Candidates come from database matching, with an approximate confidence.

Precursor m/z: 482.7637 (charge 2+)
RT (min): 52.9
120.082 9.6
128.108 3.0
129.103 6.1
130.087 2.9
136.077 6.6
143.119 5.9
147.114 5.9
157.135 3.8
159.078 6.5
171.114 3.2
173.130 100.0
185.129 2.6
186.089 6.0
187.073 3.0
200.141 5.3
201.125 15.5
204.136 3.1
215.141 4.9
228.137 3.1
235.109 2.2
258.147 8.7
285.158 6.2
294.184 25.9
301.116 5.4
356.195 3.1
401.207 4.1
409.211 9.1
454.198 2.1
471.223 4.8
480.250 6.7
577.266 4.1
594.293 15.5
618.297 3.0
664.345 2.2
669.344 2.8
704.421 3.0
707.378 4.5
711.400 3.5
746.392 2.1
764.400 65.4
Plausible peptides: {"SLGLNADFK": "99%"}
Molecular formula: C43H69N11O14; Calculated mass: 963.5025 Da; Precursor error: +10.7 ppm; Explained intensity: 86%; Backbone bonds with an ion: 7 of 8; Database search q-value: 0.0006; Observed mass: 963.513 Da
Ions assigned:
147.114  y1
294.184  y2
409.211  y3
480.250  y4
594.293  y5
707.378  y6
764.400  y7
201.125  b2
258.147  b3
129.103  y1-18
130.087  y1-17
577.266  y5-17
746.392  y7-18
173.130  a2
143.119  int. LG-28
159.078  int. AD-28
171.114  int. LG
186.089  int. NA
187.073  int. AD
200.141  int. LN-28
228.137  int. LN
285.158  int. GLN
301.116  int. NAD
356.195  int. GLNA
120.082  imm F

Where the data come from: Digestion enzyme: trypsin. Instrument: Orbitrap Fusion Lumos (fragmentation by HCD).